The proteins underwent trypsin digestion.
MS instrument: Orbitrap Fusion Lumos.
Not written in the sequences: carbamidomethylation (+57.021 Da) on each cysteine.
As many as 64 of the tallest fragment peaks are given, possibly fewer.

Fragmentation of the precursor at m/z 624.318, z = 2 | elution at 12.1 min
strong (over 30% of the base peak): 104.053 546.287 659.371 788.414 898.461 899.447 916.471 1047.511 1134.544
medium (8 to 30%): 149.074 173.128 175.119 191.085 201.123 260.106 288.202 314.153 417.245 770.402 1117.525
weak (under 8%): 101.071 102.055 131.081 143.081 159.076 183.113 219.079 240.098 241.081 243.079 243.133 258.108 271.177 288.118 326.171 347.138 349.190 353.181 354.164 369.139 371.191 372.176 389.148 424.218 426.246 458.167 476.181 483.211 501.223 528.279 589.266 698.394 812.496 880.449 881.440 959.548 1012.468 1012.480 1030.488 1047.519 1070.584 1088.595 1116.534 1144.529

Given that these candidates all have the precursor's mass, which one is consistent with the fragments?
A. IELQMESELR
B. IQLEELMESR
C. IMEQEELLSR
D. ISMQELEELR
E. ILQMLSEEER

D; ISMQELEELR. The matched b and y ions number 5 for A, 2 for B, 2 for C, 11 for D and 2 for E.

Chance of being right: 0.99
Peak annotations:
1134.544: y9
788.414: y6
916.471: y7
1047.511: y8
659.371: y5
899.447: y7-NH3
546.287: y4
104.053: imm. M
898.461: y7-H2O
288.202: y2
201.123: b2
173.128: a2
260.106: internal MQ
417.245: y3
175.119: y1
770.402: y6-H2O
1117.525: y9-NH3
191.085: internal SM-CO
314.153: b3-H2O
389.148: internal MQE
258.108: internal QE
347.138: internal SMQ
1116.534: y9-H2O
353.181: internal QEL-H2O
101.071: imm. Q
219.079: internal SM
476.181: internal SMQE
354.164: internal ELE-H2O
1030.488: y8-NH3
183.113: b2-H2O
372.176: internal ELE
271.177: y2-NH3
589.266: b5
528.279: y4-H2O
243.133: internal EL
371.191: internal QEL
240.098: internal QE-H2O
102.055: imm. E